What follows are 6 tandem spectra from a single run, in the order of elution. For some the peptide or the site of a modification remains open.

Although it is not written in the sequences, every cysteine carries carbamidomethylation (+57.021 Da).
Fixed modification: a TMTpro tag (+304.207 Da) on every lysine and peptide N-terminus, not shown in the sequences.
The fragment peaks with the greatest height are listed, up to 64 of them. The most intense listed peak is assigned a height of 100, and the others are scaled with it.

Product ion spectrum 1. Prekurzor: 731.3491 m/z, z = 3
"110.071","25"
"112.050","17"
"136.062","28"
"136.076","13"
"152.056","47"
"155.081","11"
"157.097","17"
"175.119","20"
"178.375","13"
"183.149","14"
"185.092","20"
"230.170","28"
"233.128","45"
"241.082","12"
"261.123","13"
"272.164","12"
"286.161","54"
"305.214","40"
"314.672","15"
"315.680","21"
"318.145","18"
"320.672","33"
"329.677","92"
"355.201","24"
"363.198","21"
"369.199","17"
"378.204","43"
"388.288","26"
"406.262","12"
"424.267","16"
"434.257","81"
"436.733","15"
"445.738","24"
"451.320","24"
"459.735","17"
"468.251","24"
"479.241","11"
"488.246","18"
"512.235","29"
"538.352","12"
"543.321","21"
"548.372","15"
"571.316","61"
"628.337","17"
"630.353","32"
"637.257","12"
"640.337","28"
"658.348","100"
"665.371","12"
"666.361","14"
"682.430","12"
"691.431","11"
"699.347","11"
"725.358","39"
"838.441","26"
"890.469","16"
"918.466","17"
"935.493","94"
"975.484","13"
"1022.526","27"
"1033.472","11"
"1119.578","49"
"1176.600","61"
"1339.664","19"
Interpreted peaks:
110.071: imm(H)
136.076: imm(Y)
155.081: GP internal
157.097: SP-CO internal
185.092: SP internal
233.128: PY-CO internal
261.123: PY internal
286.161: b2 2+
305.214: whole tag
318.145: PYG internal
320.672: b3-H2O 2+
329.677: b3 2+
369.199: b4-H2O 2+
378.204: b4 2+
406.262: a1
424.267: PLGR internal
434.257: b1
459.735: b5 2+
468.251: y9-H3PO4 2+
479.241: b6-H2O 2+
488.246: b6 2+
512.235: y5-H3PO4
543.321: a2
571.316: b2
630.353: a3
640.337: b3-H2O
658.348: b3
838.441: y8-H3PO4
890.469: a5
918.466: b5
935.493: y9-H3PO4
975.484: b6
1022.526: y10-H3PO4
1033.472: y9
1119.578: y11-H3PO4
1176.600: y12-H3PO4
1339.664: y13-H3PO4
Peptide candidates:
1) EHSPYGPSPLGRPPS[+79.9663]ET (fairly high)
2) EHSPYGPSPLGRPPSET[+79.9663] (very low)
The doubt is over which residue is modified.
Protein match: Melanoma inhibitory activity protein 2 (Mia2, Q91ZV0)
Cleavage: one end was not made by the enzyme

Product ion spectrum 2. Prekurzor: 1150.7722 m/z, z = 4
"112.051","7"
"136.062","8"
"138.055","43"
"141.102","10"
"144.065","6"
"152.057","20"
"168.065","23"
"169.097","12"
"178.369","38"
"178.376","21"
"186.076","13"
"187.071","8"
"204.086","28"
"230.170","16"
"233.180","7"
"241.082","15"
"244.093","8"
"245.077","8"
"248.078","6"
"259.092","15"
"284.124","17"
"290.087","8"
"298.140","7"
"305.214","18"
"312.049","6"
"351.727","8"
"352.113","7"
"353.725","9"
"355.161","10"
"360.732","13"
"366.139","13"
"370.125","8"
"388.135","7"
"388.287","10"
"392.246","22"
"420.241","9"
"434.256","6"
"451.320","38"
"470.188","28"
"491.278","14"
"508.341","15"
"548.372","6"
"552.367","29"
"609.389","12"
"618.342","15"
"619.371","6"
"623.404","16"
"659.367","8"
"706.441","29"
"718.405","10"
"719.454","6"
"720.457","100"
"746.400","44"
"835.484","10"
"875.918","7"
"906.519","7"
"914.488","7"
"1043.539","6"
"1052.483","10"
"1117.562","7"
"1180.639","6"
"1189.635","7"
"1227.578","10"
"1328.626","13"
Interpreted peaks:
244.093: AGD internal
284.124: DPA internal
298.140: PAE internal
305.214: whole tag
351.727: y4-H2O 2+
355.161: PEQ internal
360.732: y4 2+
392.246: b1
451.320: y1
470.188: PADAD internal
552.367: y2
618.342: b3
623.404: y3
718.405: a4
720.457: y4
746.400: b4
835.484: y5
906.519: y6
914.488: b6
1043.539: b7
1189.635: y9
1227.578: b9-H3PO4
1328.626: b10-H3PO4
Peptide candidates:
1) SPEQPAES[+79.9663]DTPS[+79.9663]ELELSGHGPAAEASGAAGDPADADPATK via the M+1 peak (very low)
2) SPEQPAES[+79.9663]DTPSELELS[+79.9663]GHGPAAEASGAAGDPADADPATK via the M+1 peak (very low)
3) SPEQPAES[+79.9663]DTPSELELSGHGPAAEAS[+79.9663]GAAGDPADADPATK via the M+1 peak (very low)
4) SPEQPAESDT[+79.9663]PS[+79.9663]ELELSGHGPAAEASGAAGDPADADPATK via the M+1 peak (very low)
The doubt is over which residue is modified.

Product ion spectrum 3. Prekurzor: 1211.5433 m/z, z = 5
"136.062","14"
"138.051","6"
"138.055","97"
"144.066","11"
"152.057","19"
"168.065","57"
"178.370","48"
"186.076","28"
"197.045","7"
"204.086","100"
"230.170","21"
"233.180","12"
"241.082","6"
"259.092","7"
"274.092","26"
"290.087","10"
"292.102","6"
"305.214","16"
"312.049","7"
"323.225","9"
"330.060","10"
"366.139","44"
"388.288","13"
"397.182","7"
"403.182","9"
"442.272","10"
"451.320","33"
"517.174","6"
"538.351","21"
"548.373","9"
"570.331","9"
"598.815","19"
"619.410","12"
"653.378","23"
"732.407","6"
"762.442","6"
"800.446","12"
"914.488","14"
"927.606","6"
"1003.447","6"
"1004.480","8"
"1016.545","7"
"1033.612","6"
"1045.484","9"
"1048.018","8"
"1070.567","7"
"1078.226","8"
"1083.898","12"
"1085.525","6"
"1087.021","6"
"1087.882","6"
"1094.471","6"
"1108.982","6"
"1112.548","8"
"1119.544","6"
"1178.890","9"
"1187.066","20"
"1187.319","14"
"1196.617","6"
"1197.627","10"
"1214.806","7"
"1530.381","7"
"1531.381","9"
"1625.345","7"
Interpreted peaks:
305.214: whole tag
442.272: b1
451.320: y1
538.351: y2
570.331: b2
598.815: y8 2+
653.378: y3
800.446: y4
914.488: y5
1196.617: y8
1197.627: y8 iso1
Peptide candidates:
1) HQWGEEEPNSQM[+15.9949]EKDHNS[+79.9663]EDEDEDKYADDIDMPGQNFDSK via the M+2 peak (very low)
2) HQWGEEEPNS[+79.9663]QM[+15.9949]EKDHNSEDEDEDKYADDIDMPGQNFDSK via the M+2 peak (very low)
3) HQWGEEEPNS[+79.9663]QMEKDHNSEDEDEDKYADDIDM[+15.9949]PGQNFDSK via the M+2 peak (very low)
The doubt is over which residue is modified.

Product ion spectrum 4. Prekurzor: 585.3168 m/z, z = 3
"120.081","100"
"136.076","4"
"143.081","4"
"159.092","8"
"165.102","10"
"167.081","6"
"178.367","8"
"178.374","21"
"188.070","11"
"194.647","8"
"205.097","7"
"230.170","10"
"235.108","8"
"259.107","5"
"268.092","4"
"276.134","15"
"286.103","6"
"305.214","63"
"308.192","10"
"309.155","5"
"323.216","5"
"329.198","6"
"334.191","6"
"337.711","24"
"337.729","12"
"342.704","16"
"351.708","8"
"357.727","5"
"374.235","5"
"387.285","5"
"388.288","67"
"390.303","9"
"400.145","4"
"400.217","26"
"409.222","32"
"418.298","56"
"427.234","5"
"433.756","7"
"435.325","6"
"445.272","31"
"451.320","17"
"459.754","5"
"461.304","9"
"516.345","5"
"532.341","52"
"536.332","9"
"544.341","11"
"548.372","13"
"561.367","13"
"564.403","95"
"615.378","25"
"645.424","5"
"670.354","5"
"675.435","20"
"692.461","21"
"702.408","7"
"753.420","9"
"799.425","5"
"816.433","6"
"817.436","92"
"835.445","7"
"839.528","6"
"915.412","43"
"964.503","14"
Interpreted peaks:
120.081: imm(F)
276.134: FQ internal
305.214: whole tag
390.303: a1
418.298: b1
532.341: b2
561.367: QK internal
564.403: y2
615.378: b3-H3PO4
675.435: y3-NH3
692.461: y3
702.408: b4-H3PO4
817.436: b5-H3PO4
839.528: y4
915.412: b5
964.503: b6-H3PO4
Peptide candidates:
1) LNT[+79.9663]SDFQKL (medium)
2) LNTS[+79.9663]DFQKL (very low)
The doubt is over which residue is modified.
Protein match: Proline-rich AKT1 substrate 1 (Akt1s1, Q9D1F4)

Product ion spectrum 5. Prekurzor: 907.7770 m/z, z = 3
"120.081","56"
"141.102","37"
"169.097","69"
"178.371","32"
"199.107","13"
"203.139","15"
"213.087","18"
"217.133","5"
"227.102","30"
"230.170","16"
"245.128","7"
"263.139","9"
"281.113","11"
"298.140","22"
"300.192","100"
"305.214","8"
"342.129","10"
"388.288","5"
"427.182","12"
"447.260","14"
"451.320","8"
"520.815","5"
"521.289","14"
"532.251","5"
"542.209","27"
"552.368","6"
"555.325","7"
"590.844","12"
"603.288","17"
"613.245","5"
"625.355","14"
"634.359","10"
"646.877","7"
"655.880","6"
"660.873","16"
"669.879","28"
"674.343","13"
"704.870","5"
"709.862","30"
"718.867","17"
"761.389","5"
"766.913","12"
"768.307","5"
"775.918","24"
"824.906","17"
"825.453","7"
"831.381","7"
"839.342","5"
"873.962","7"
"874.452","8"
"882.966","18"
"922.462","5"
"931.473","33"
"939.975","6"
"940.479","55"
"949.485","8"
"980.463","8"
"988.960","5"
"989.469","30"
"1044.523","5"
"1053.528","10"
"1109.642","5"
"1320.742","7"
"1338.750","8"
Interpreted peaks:
120.081: imm(F)
141.102: AP-CO internal
169.097: AP internal
199.107: PE-CO internal
203.139: y2
213.087: PD internal
217.133: FP-CO internal
227.102: PE internal
245.128: FP internal
298.140: PEA internal
300.192: y3
305.214: whole tag
342.129: DPE internal
427.182: PDVD internal
447.260: y4
520.815: b4 2+
521.289: b2
542.209: PDVDD internal
555.325: b5-H3PO4 2+
590.844: b6-H3PO4 2+
634.359: b7-H3PO4 2+
669.879: b8-H3PO4 2+
674.343: b7-H2O 2+
709.862: b8-H2O 2+
718.867: b8 2+
775.918: b10-H3PO4 2+
824.906: b10 2+
825.453: b11-H3PO4 2+
882.966: b12-H3PO4 2+
940.479: b13-H3PO4 2+
980.463: b13-H2O 2+
989.469: b13 2+
1053.528: b15-H3PO4 2+
1109.642: b5-H3PO4
1338.750: b8-H3PO4
Peptide candidates:
1) TDKSS[+79.9663]ASAPDVDDPEAFPAL (fairly high)
2) TDKS[+79.9663]SASAPDVDDPEAFPAL (very low)
The doubt is over which residue is modified.
Protein match: SERPINE1 mRNA-binding protein 1 (Serbp1, Q9CY58)
Cleavage: one end was not made by the enzyme

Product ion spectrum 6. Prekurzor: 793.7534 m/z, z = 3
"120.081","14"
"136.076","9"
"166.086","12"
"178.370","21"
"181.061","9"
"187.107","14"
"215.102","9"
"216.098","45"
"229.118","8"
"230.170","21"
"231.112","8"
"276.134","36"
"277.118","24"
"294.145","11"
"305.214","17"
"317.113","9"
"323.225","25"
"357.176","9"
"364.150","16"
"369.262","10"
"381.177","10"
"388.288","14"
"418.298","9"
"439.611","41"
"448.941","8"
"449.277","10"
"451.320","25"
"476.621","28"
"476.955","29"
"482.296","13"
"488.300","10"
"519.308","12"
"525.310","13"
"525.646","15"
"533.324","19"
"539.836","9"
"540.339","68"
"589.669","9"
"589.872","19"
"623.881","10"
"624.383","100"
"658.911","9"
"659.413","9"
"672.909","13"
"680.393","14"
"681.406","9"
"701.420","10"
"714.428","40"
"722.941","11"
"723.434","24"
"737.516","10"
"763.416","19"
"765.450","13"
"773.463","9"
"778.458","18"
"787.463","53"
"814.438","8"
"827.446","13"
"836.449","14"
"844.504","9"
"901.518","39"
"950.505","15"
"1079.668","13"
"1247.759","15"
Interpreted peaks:
120.081: imm(F)
166.086: y1
187.107: VS internal
215.102: DV internal
216.098: SQ internal
229.118: ID internal
276.134: y2-H2O
277.118: y2-NH3
294.145: y2
305.214: whole tag
357.176: QID internal
364.150: y3-NH3
369.262: b1 2+
381.177: y3
540.339: b5 2+
589.872: b6 2+
624.383: b7-H3PO4 2+
672.909: b8-H3PO4 2+
723.434: b9-H3PO4 2+
737.516: b1
763.416: b9-H2O 2+
787.463: b10-H3PO4 2+
827.446: b10-H2O 2+
836.449: b10 2+
901.518: b12-H3PO4 2+
950.505: b12 2+
1079.668: b5
1247.759: b7-H3PO4
Peptide candidates:
1) KLGGDVS[+79.9663]PTQIDVSQF (high)
Protein match: Microtubule-associated protein 1B (Map1b, P14873)
Cleavage: one end was not made by the enzyme

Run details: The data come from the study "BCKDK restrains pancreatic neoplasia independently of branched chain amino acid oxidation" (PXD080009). organism=Mus musculus. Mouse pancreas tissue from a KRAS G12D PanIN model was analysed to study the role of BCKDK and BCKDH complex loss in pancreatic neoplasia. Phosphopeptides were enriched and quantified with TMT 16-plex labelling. Pancreas ground under liquid nitrogen, lysed with SDC, S-trap tryptic digestion, TMTpro 16-plex labelling, Fe-NTA phosphopeptide enrichment, nanoLC Orbitrap Fusion Lumos with FAIMS, DDA hrMS2. Conditions of this sample: material: pancreas tissue; extract: phosphopeptide enrichment (Fe-NTA). Digest: trypsin. The instrument in this experiment was Orbitrap Fusion Lumos; ions were fragmented by HCD.